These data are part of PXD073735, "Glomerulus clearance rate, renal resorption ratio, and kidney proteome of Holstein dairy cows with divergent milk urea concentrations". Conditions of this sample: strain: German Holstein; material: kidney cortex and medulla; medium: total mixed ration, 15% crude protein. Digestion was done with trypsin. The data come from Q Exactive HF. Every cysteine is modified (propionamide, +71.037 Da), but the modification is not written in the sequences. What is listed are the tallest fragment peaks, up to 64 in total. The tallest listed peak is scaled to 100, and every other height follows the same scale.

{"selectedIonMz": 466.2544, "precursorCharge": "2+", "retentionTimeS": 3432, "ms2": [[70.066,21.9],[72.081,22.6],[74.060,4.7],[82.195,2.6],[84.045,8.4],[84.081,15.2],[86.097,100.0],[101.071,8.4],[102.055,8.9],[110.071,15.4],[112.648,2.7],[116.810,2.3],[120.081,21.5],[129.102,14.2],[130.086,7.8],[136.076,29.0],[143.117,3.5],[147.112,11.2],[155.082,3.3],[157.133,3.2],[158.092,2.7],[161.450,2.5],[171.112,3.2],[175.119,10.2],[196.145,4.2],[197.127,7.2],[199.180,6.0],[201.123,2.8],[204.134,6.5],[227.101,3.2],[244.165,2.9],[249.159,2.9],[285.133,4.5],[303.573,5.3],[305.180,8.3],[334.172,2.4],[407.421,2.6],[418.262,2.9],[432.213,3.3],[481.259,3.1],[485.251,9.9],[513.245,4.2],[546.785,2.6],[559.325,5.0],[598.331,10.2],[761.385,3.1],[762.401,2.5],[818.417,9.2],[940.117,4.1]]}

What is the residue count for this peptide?
The peptide is 7 residues long.

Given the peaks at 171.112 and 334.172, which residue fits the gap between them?
With a residue mass of 163.063, tyrosine (Y) matches the gap of 163.060.

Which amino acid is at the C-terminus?
Arginine, i.e. R.

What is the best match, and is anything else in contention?
LGYLFYR
Estimated confidence: near certain, 98%

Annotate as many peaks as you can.
y1: 175.119
y3: 485.251
y4: 598.331
y5: 761.385
y6: 818.417
b2: 171.112
b3: 334.172
y1-NH3: 158.092
a2: 143.117
Imm-L/I: 86.097
Imm-F: 120.081
Imm-Y: 136.076

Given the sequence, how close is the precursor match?
The mass error is -2.2 ppm, as the calculated m/z is 466.2554.